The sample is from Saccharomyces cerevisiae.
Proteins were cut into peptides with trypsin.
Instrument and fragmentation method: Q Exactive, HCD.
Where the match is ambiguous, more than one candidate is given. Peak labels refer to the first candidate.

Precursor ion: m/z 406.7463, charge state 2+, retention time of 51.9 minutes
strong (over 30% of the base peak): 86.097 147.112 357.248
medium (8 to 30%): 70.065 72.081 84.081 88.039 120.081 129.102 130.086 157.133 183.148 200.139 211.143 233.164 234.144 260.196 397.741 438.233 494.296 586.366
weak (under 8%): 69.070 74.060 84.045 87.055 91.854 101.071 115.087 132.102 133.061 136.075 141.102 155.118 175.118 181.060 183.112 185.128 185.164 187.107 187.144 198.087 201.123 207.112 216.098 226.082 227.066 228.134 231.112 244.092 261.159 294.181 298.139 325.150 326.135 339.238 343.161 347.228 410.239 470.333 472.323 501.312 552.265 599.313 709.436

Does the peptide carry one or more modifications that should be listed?
Negative.

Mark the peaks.
147.112 y1, 260.196 y2, 357.248 y3, 470.333 y4, 244.092 b2, 343.161 b3, 129.102 y1-H2O, 130.086 y1-NH3, 339.238 y3-H2O, 226.082 b2-H2O, 227.066 b2-NH3, 325.150 b3-H2O, 326.135 b3-NH3, 438.233 b4-H2O, 101.071 a1, 216.098 a2, 397.741 precursor-H2O++, 183.148 internal IP-CO, 211.143 internal IP, 70.065 imm. P, 72.081 imm. V, 84.045 imm. Q-NH3, 84.081 imm. K-NH3, 86.097 imm. L/I, 88.039 imm. D

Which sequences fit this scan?
QDVIPLK
Est. probability: 99%

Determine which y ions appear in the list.
y1, y2, y3 and y4.